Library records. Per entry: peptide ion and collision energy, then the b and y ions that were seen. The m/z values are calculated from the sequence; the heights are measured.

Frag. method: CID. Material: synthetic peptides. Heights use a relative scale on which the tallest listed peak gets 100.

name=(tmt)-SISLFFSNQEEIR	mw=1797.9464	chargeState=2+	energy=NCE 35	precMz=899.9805
# m/e,RelativeIntensity [%],Ion
288.203,19,y2
317.202,29,b1
417.246,10,y3
430.286,32,b2
511.749,1,y8^2
517.318,61,b3
546.288,7,y4
585.283,2,y9^2
630.402,69,b4
641.825,3,y10^2
674.347,14,y5
685.341,5,y11^2
741.883,3,y12^2
777.471,96,b5
788.390,19,y6
875.422,51,y7
924.539,50,b6
1011.571,24,b7
1022.490,80,y8
1125.614,21,b8
1169.559,100,y9
1253.673,17,b9
1282.643,37,y10
1369.675,80,y11
1382.715,20,b10
1482.759,30,y12
1511.758,41,b11
1624.842,21,b12

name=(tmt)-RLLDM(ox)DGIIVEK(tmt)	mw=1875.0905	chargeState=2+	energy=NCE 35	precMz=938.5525
# m/e,RelativeIntensity [%],Ion
376.276,11,y1
386.271,3,b1
505.318,7,y2
604.387,9,y3
612.439,4,b3
636.863,2,b9^2
686.397,1,b10^2
717.471,6,y4
727.466,100,b4
750.918,3,b11^2
830.555,3,y5
874.502,24,b5
887.576,86,y6
989.529,46,b6
1002.603,4,y7
1046.550,1,b7
1149.639,52,y8
1159.634,3,b8
1264.666,2,y9
1272.718,4,b9
1371.787,3,b10
1490.834,2,y11
1500.829,7,b11

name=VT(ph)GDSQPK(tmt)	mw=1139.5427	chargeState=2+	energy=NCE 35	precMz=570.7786
# m/e,RelativeIntensity [%],Ion
376.276,8,y1
402.227,1,y5^2
430.737,2,y6^2
453.138,8,b4
473.328,100,y2
540.170,12,b5
601.387,7,y3
668.229,32,b6
688.419,9,y4
803.446,1,y5
860.468,2,y6

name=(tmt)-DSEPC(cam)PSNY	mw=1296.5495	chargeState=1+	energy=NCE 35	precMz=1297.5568
# m/e,RelativeIntensity [%],Ion
432.229,12,b2
480.209,29,y4
561.272,92,b3
640.240,8,y5
658.325,10,b4
737.292,74,y6
818.355,94,b5
866.335,2,y7
915.408,3,b6
953.367,7,y8
1002.440,25,b7
1116.483,100,b8

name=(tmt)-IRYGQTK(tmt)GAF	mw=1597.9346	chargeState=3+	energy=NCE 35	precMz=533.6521
# m/e,RelativeIntensity [%],Ion
166.086,8,y1
237.123,4,y2
250.181,14,b2^2
294.145,3,y3
326.205,1,y4^2
331.713,3,b3^2
343.254,8,b1
360.224,13,b4^2
376.729,1,y5^2
424.253,23,b5^2
440.758,2,y6^2
469.269,100,y7^2
474.777,5,b6^2
499.355,5,b2
550.801,1,y8^2
628.851,10,y9^2
651.403,24,y4
653.406,7,b7^2
662.419,3,b3
681.917,10,b8^2
717.435,11,b9^2
719.440,7,b4
752.450,20,y5
847.499,2,b5
880.509,3,y6
937.530,4,y7
948.546,3,b6
1100.594,5,y8

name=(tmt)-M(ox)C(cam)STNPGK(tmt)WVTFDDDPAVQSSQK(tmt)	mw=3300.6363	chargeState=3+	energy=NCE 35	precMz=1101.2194
# m/e,RelativeIntensity [%],Ion
376.276,14,y1
377.206,6,b1
488.785,1,y7^2
504.334,2,y2
537.236,3,b2
591.366,4,y3
624.268,1,b3
652.338,1,y10^2
675.849,6,b8^2
678.398,11,y4
709.852,1,y11^2
725.316,2,b4
768.889,9,b9^2
783.386,2,y12^2
806.457,13,y5
818.423,10,b10^2
833.910,3,y13^2
839.359,7,b5
868.947,5,b11^2
883.444,3,y14^2
905.525,7,y6
936.412,6,b6
942.481,9,b12^2
976.562,6,y7
993.433,2,b7
999.995,20,b13^2
1057.508,53,b14^2
1073.615,100,y8
1115.021,27,b15^2
1155.113,2,y16^2
1163.548,2,b16^2
1183.623,2,y17^2
1188.642,23,y9
1199.066,4,b17^2
1232.150,11,y18^2
1248.601,7,b18^2
1289.171,3,y19^2
1303.669,16,y10
1312.630,4,b19^2
1339.695,4,y20^2
1350.691,1,b8
1383.211,4,y21^2
1418.696,8,y11
1463.226,2,y22^2
1463.691,5,b22^2
1536.770,2,b9
1565.765,5,y12
1666.812,7,y13
1765.881,3,y14
1951.960,2,y15

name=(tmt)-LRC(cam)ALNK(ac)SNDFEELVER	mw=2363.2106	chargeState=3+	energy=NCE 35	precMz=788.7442
# m/e,RelativeIntensity [%],Ion
250.181,2,b2^2
304.162,3,y2
343.254,2,b1
387.703,4,y6^2
403.230,4,y3
479.279,6,b6^2
516.314,13,y4
518.751,1,y8^2
564.331,8,b7^2
607.847,11,b8^2
619.288,2,y10^2
645.357,25,y5
664.869,12,b9^2
722.382,100,b10^2
730.423,2,b4
761.363,7,y12^2
774.399,10,y6
795.917,7,b11^2
817.905,1,y13^2
843.507,3,b5
860.438,30,b12^2
921.468,39,y7
924.959,46,b13^2
957.550,10,b6
981.501,11,b14^2
1011.489,2,y16^2
1031.035,12,b15^2
1036.495,5,y8
1095.557,25,b16^2
1127.656,1,b7
1150.537,10,y9
1214.688,1,b8
1237.570,6,y10

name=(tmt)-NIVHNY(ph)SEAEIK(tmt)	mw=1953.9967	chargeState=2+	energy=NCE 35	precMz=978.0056
# m/e,RelativeIntensity [%],Ion
344.213,31,b1
376.276,64,y1
457.297,53,b2
489.360,35,y2
525.752,4,b6^2
556.366,65,b3
569.268,1,b7^2
574.776,3,y7^2
618.402,13,y3
633.789,3,b8^2
669.308,4,b9^2
689.440,32,y4
693.424,42,b4
700.326,7,y9^2
733.829,8,b10^2
749.861,5,y10^2
790.371,2,b11^2
806.403,9,y11^2
807.467,27,b5
818.482,12,y5
905.514,100,y6
1050.497,17,b6
1137.529,4,b7
1148.544,18,y7
1262.587,36,y8
1266.572,23,b8
1337.609,12,b9
1399.646,55,y9
1466.651,32,b10
1498.714,33,y10
1579.735,40,b11
1611.798,9,y11

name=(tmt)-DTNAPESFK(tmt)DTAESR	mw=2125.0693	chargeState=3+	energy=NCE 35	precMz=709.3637
# m/e,RelativeIntensity [%],Ion
262.151,23,y2
345.197,8,b1
446.245,2,b2
462.231,2,y4
518.285,1,y7^2
560.288,9,b3
563.278,49,y5
591.819,3,y8^2
631.325,18,b4
635.335,30,y9^2
678.305,5,y6
699.857,3,y10^2
724.893,7,b9^2
748.383,9,y11^2
782.406,98,b10^2
783.902,13,y12^2
832.930,7,b11^2
840.923,5,y13^2
857.420,16,b6
868.449,16,b12^2
891.447,22,y14^2
932.970,100,b13^2
944.452,2,b7
976.486,15,b14^2
1035.563,1,y7
1091.521,2,b8
1495.759,2,y11